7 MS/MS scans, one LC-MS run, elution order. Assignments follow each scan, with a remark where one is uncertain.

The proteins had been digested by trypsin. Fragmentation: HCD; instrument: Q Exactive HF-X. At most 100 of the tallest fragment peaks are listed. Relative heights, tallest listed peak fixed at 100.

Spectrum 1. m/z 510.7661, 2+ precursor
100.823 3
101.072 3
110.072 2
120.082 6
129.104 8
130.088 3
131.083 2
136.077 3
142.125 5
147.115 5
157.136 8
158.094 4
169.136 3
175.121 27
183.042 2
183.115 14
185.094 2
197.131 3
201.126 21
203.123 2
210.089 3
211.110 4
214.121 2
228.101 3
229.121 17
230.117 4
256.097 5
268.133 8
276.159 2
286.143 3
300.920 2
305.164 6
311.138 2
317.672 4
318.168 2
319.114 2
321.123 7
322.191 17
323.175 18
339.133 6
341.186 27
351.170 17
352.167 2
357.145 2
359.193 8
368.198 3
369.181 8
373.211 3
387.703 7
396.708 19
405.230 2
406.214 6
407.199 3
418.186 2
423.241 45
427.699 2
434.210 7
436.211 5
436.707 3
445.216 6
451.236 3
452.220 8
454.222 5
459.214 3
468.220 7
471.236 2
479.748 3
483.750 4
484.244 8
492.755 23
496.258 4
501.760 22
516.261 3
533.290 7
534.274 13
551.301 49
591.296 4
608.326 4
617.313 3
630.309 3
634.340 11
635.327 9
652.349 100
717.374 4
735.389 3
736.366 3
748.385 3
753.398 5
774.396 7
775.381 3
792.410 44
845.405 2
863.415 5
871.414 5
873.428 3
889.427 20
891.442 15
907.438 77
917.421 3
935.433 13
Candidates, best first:
1. LDGT[Dehydrated]TQTFR, probability 0.85
2. something else, probability 0.15
Bonds covered: 8 of 8; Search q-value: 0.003; Precursor neutral mass: 1019.518 Da
Fragment annotation:
101.072	imm Q
120.082	imm F
158.094	y1-NH3
175.121	y1
185.094	internal T[Dehydrated]T
201.126	a2
211.110	b2-H2O
229.121	b2
230.117	internal TQ
256.097	internal DGT[Dehydrated]
268.133	b3-H2O
286.143	b3
305.164	y2-NH3
317.672	y5-H2O++
318.168	y5-NH3++
322.191	y2
341.186	a4
351.170	b4-H2O
357.145	internal DGT[Dehydrated]T
359.193	y6-H2O++
368.198	y6++
369.181	b4
387.703	y7-H2O++
396.708	y7++
405.230	y3-H2O
406.214	y3-NH3
423.241	y3
445.216	y8-H2O++
452.220	b5-H2O
454.222	y8++
501.760	prec-H2O++
533.290	y4-H2O
534.274	y4-NH3
551.301	y4
634.340	y5-H2O
635.327	y5-NH3
652.349	y5
717.374	y6-H2O
735.389	y6
774.396	y7-H2O
775.381	y7-NH3
792.410	y7
889.427	y8-H2O
907.438	y8

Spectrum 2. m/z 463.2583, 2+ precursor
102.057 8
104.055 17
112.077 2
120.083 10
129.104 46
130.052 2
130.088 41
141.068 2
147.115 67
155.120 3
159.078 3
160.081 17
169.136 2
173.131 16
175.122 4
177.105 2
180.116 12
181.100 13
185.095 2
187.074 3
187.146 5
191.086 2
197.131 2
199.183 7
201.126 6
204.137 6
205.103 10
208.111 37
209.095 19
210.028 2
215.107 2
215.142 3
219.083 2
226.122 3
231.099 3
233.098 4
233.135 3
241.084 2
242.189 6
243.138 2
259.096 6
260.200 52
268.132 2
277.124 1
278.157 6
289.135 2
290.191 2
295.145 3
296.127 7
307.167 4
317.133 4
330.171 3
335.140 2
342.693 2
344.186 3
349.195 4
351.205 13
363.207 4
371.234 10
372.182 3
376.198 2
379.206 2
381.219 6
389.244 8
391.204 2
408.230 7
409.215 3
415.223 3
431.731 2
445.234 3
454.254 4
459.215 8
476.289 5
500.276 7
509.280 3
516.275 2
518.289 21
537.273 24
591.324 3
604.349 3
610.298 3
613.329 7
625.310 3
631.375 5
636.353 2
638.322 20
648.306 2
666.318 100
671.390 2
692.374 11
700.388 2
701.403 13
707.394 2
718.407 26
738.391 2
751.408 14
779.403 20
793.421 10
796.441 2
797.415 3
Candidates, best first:
1. QPS[Dehydrated]LEEIK, probability 0.40
2. something else, probability 0.60
Precursor neutral mass: 924.502 Da
Fragment annotation:
102.057	imm E
129.104	y1-H2O
130.088	y1-NH3
147.115	y1
208.111	b2-H2O
209.095	b2-NH3
215.142	internal LE-CO
226.122	b2
231.099	internal EE-CO
241.084	internal EE-H2O
242.189	y2-H2O
243.138	internal LE
259.096	internal EE
260.200	y2
295.145	b3
371.234	y3-H2O
372.182	internal LEE
389.244	y3
391.204	b4-NH3
408.230	b4
409.215	internal PS[Dehydrated]LE
454.254	prec-H2O++
500.276	y4-H2O
509.280	a5
518.289	y4
537.273	b5
631.375	y5
638.322	a6
648.306	b6-H2O
666.318	b6
751.408	a7
779.403	b7

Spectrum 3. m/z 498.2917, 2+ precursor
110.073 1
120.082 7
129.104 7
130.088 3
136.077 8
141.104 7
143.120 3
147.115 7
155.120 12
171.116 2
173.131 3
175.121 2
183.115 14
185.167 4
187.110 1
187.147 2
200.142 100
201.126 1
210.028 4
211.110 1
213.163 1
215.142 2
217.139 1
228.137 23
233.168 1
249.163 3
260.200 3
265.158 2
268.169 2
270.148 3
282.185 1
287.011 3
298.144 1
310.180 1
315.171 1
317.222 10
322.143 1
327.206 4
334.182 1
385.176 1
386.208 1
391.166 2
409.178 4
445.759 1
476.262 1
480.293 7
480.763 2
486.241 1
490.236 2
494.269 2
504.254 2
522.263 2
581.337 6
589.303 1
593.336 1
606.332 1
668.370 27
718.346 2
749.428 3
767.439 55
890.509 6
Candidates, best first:
1. NIVSTYGLK with an M+1 precursor, probability 0.99
Bonds covered: 7 of 8; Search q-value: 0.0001; Precursor neutral mass: 994.569 Da (M+1 peak)
Fragment annotation:
129.104	y1-H2O
130.088	y1-NH3
136.077	imm Y
143.120	internal GL-CO
147.115	y1
171.116	internal GL
185.167	internal IV-CO
187.110	internal VS
200.142	a2
211.110	b2-NH3
213.163	internal IV
228.137	b2
260.200	y2
310.180	b3-NH3
317.222	y3
322.143	internal TYG
327.206	b3
334.182	internal YGL
409.178	internal STYG
480.293	y4
581.337	y5
668.370	y6
718.346	b7-NH3
749.428	y7-H2O
767.439	y7

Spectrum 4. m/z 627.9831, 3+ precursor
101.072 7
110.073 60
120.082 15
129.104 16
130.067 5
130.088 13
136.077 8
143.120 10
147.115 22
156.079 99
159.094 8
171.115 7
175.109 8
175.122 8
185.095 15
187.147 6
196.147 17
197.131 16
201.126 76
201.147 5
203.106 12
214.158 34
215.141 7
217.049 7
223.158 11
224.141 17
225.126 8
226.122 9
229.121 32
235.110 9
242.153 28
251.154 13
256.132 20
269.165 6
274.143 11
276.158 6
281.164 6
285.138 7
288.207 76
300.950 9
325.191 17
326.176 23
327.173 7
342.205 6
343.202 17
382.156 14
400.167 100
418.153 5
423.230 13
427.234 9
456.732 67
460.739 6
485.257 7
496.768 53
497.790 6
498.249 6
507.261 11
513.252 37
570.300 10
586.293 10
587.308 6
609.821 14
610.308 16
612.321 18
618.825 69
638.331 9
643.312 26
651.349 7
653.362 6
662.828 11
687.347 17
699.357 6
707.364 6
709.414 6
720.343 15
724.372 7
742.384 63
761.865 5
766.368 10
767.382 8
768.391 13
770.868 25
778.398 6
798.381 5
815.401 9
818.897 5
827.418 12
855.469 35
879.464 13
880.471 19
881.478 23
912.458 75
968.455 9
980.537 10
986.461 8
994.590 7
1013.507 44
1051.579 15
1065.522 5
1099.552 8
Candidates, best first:
1. DILTN[Deamidated]GTTWTASTEKDK, probability 0.90
Bonds covered: 9 of 16; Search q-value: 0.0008; Protein's organism: Leuconostoc gelidum; Precursor neutral mass: 1880.927 Da
Fragment annotation:
129.104	y1-H2O
130.088	y1-NH3
147.115	y1
159.094	imm W
201.126	a2
229.121	b2
342.205	b3
662.828	y12++
707.364	y6
720.343	y13++
761.865	y14-H2O++
770.868	y14++
778.398	y7
818.897	y15-NH3++
827.418	y15++
879.464	y8
986.461	b9-NH3
1065.522	y9

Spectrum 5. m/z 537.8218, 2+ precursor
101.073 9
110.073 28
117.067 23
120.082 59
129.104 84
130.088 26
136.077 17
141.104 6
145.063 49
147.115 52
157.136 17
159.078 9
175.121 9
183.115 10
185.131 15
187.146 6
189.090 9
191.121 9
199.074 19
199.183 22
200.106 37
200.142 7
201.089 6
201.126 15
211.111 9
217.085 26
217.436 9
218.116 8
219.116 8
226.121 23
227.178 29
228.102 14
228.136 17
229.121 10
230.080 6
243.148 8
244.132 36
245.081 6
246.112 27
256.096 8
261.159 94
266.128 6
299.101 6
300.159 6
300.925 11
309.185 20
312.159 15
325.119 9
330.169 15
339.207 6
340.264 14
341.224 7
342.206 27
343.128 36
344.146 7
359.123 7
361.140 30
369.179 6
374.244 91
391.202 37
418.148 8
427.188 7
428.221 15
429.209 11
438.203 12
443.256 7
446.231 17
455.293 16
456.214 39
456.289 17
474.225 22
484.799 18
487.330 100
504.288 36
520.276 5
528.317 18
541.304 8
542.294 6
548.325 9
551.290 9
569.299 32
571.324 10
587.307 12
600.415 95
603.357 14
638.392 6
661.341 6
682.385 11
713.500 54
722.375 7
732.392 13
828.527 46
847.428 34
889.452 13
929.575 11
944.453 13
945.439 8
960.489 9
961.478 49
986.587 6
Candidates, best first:
1. SGTDLIILNK with an M+1 precursor, probability 0.99
Bonds covered: 8 of 9; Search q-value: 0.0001; Precursor neutral mass: 1073.629 Da (M+1 peak)
Fragment annotation:
117.067	a2
129.104	y1-H2O
130.088	y1-NH3
145.063	b2
147.115	y1
159.078	internal GT
189.090	internal TD-CO
199.074	internal TD-H2O
199.183	internal LI-CO
200.142	internal LN-CO
201.126	internal DL-CO
217.085	internal TD
218.116	a3
227.178	internal LI
228.102	b3-H2O
228.136	internal LN
229.121	internal DL
243.148	y2-H2O
244.132	y2-NH3
246.112	b3
261.159	y2
312.159	internal TDL-H2O
330.169	internal TDL
340.264	internal LII
341.224	internal ILN
342.206	internal DLI
343.128	b4-H2O
361.140	b4
374.244	y3
443.256	internal TDLI
446.231	a5
455.293	internal DLII
456.214	b5-H2O
456.289	y8-H2O++
474.225	b5
484.799	y9-H2O++
487.330	y4
528.317	prec-H2O++
569.299	b6-H2O
587.307	b6
600.415	y5
682.385	b7-H2O
713.500	y6
828.527	y7
929.575	y8

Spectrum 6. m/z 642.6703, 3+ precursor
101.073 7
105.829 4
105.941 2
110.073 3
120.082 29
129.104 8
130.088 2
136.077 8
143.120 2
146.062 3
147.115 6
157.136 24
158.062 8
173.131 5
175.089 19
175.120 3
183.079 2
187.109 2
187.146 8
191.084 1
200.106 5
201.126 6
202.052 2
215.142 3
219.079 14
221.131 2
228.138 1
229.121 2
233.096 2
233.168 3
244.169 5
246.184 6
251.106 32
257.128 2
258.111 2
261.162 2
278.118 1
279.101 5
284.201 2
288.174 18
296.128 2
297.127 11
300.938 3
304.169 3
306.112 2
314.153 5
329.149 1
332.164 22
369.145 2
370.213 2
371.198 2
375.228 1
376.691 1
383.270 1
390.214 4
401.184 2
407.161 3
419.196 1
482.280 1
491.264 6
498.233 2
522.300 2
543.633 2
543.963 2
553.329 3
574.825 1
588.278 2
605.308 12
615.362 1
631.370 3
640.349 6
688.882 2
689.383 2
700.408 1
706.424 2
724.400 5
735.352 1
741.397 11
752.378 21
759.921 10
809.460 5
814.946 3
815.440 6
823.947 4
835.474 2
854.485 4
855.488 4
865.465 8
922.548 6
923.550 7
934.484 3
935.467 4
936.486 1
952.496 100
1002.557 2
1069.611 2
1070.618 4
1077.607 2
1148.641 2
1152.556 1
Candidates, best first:
1. DYQAADLANKEALFEVK with an M+1 precursor, probability 0.99
Bonds covered: 14 of 16; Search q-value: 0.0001; Precursor neutral mass: 1924.989 Da (M+1 peak)
Fragment annotation:
101.073	imm Q
120.082	imm F
129.104	y1-H2O
130.088	y1-NH3
136.077	imm Y
147.115	y1
246.184	y2
251.106	a2
258.111	internal AAD
279.101	b2
371.198	internal AADL
375.228	y3
407.161	b3
482.280	y8++
522.300	y4
574.825	y10++
631.370	y11++
688.882	y12++
689.383	y12++ isotope
706.424	y6
724.400	y13++
759.921	y14++
814.946	y15-H2O++
815.440	y15-NH3++
823.947	y15++
835.474	y7
1077.607	y9
1148.641	y10

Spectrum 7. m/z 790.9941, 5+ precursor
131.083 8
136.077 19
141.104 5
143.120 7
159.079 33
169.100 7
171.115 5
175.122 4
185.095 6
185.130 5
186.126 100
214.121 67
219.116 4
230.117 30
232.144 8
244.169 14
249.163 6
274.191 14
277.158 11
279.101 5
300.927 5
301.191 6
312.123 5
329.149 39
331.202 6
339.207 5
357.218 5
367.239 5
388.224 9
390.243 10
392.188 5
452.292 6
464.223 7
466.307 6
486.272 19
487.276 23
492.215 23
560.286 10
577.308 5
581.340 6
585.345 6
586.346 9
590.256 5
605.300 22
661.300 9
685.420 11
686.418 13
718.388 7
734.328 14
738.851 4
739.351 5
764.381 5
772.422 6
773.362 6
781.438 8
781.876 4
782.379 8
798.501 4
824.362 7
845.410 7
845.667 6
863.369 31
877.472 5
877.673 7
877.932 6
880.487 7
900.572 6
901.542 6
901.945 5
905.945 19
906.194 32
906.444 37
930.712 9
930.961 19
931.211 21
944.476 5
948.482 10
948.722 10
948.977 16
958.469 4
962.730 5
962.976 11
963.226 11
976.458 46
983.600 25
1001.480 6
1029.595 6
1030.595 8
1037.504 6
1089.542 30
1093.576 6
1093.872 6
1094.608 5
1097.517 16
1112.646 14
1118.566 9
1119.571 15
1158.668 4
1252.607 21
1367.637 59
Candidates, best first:
1. TGAVNEVTFRPGDKFEQADITTRPMSYLYAENDGR with an M+2 precursor, probability 0.80
2. TGAVN[Deamidated]EVTFRPGDKFEQADITTRPMSYLYAENDGR with an M+1 precursor, probability 0.05
Deamidation and a 13C precursor both add about 1 Da.
Precursor neutral mass: 3949.934 Da (M+2 peak)
Fragment annotation, assuming the first:
131.083	a2
136.077	imm Y
159.079	b2
175.122	y1
230.117	b3
232.144	y2
590.256	y5
661.300	y6
824.362	y7
1001.480	y17++